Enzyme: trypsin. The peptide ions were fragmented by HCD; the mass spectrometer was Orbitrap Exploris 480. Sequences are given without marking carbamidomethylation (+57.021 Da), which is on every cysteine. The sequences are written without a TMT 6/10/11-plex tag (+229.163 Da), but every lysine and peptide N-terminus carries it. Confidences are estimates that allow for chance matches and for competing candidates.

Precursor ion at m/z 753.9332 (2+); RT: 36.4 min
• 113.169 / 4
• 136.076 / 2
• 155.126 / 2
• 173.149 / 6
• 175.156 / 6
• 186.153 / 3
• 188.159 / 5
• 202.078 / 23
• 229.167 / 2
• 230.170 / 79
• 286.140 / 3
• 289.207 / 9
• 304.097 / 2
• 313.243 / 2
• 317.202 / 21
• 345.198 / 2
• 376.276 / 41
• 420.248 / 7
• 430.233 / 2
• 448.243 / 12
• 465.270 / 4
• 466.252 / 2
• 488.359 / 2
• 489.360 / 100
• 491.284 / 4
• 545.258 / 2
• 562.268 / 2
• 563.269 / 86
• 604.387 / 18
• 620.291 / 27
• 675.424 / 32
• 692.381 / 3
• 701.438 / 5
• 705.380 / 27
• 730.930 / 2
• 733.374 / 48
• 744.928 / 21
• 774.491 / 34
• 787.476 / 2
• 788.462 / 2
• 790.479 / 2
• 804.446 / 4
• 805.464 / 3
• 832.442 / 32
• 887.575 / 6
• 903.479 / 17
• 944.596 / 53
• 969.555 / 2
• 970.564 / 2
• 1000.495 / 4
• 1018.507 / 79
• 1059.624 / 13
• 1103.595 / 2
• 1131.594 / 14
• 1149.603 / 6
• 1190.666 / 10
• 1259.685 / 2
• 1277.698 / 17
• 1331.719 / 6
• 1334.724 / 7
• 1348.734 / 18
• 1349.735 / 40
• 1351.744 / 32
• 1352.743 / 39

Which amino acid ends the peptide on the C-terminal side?
Lysine, K.

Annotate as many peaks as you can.
230.170,intact tag
286.140,int. DGI
289.207,a1+
304.097,int. MDG
317.202,b1+
376.276,y1+
420.248,a2+
430.233,b2-H2O+
448.243,b2+
489.360,y2+
545.258,b3-H2O+
563.269,b3+
604.387,y3+
620.291,b4+
675.424,y4+
705.380,a5+
733.374,b5+
744.928,parent-H2O++
774.491,y5+
804.446,a6+
832.442,b6+
887.575,y6+
903.479,b7+
944.596,y7+
1000.495,b8-H2O+
1018.507,b8+
1059.624,y8+
1103.595,a9+
1131.594,b9+
1190.666,y9+

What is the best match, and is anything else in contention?
1) SMDGIVADLK - 99%